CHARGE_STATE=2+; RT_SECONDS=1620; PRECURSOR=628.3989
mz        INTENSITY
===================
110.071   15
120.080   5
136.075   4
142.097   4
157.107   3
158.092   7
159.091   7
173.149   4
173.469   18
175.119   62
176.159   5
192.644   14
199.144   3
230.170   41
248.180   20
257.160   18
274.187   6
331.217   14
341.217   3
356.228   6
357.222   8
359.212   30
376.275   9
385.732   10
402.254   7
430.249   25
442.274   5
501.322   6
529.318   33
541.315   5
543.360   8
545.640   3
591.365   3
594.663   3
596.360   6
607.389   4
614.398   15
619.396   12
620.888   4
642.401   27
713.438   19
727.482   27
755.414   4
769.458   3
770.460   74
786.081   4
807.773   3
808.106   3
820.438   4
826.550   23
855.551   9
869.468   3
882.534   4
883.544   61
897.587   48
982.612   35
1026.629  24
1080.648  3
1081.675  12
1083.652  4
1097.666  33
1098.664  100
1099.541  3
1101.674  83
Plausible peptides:
1. [+229.1629]-EAVLAGLVVR (confidence 99%)
Molecular formula: C54[13C]4H103N14[15N]O15; Calculated mass: 1254.7863 Da; Matched intensity: 59%; Source protein: Uncharacterized protein (CTHT_0063190, G0SEB8)
What each peak is: 175.119: y1 | 274.187: y2 | 543.360: y5 | 614.398: y6 | 727.482: y7 | 826.550: y8 | 897.587: y9 | 359.212: b1 | 430.249: b2 | 529.318: b3 | 642.401: b4 | 713.438: b5 | 770.460: b6 | 883.544: b7 | 982.612: b8 | 1081.675: b9 | 157.107: y1-H2O | 158.092: y1-NH3 | 257.160: y2-NH3 | 356.228: y3-NH3 | 331.217: a1 | 402.254: a2 | 501.322: a3 | 855.551: a7 | 619.396: precursor-H2O++ | 199.144: internal VV | 341.217: internal VLAG | 230.170: whole tag

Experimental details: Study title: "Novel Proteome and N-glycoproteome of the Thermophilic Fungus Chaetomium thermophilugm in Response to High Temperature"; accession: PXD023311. Species: Thermochaetoides thermophila. Mycelium ground in liquid nitrogen, phenol extraction, trypsin digestion, TMT-10plex labelling, high-pH reversed-phase fractionation; HILIC glycopeptide enrichment with PNGase F deglycosylation; nanoLC-MS/MS data-dependent acquisition on Orbitrap. Recorded for this sample: strain: CGMCC 3.17990; material: mycelium; medium: CCM medium; time: 3 days growth; temperature: 30, 50 and 55 °C mixed in one TMT set; fraction: 1. The proteins underwent trypsin digestion. These are HCD spectra acquired on Q Exactive Plus.